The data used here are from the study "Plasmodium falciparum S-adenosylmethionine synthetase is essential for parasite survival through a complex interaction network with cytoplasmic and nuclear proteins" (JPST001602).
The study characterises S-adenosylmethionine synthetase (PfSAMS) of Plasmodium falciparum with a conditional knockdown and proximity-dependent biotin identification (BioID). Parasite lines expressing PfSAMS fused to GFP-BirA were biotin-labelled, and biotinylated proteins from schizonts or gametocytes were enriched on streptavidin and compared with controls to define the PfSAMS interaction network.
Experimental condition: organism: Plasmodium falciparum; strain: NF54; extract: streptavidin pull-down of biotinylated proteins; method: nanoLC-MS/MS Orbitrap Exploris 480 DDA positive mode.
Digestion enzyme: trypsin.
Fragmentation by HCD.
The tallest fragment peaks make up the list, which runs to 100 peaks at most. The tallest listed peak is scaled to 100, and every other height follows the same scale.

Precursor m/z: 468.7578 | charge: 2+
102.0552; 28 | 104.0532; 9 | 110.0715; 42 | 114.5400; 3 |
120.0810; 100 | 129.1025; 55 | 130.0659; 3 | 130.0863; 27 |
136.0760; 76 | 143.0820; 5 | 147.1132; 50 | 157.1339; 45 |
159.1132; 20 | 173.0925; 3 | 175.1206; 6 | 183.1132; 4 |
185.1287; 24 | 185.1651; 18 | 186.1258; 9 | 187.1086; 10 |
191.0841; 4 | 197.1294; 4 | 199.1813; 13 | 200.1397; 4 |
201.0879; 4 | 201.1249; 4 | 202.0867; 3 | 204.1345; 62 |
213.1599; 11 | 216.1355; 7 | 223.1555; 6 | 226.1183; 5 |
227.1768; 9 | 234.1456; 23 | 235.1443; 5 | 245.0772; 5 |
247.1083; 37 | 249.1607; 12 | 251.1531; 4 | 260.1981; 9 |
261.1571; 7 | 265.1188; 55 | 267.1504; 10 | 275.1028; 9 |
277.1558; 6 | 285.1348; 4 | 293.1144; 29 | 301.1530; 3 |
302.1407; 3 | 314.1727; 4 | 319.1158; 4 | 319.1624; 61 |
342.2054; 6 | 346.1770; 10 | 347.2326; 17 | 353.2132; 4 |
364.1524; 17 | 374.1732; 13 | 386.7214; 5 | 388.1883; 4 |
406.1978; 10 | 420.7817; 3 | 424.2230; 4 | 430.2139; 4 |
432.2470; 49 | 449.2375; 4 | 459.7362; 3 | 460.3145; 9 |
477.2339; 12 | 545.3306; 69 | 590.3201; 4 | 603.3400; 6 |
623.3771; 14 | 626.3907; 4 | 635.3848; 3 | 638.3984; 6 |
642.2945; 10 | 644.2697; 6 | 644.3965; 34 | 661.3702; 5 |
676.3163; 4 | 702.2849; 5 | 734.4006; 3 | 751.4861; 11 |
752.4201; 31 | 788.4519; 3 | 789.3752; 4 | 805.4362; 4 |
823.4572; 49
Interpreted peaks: y1 +K at 147.1132, y2 +G at 204.1345, y3 +D at 319.1624, y4 +L at 432.2470, y5 +L at 545.3306, y6 +V at 644.3965, b2 +EY at 293.1144, y1-H2O at 129.1025, y1-NH3 at 130.0863, y2-H2O at 186.1258, y2-NH3 at 187.1086, y3-H2O at 301.1530, y6-H2O at 626.3907, b2-H2O at 275.1028, b3-H2O at 374.1732, a1 at 102.0552, a2 at 265.1188, internal VL-CO at 185.1651, internal LL-CO at 199.1813, internal VL at 213.1599, internal LL at 227.1768, internal LLD at 342.2054, Y immonium at 136.0760
Sequence: EYVLLDGK - high
Mods: none
Molecular formula: C43H69N9O14
Monoisotopic mass: 935.4964 Da
Intensity explained: 49%
Bonds covered: 6 of 7
Observed mass: 935.501 Da
Residues the ladder does not order: E1-Y2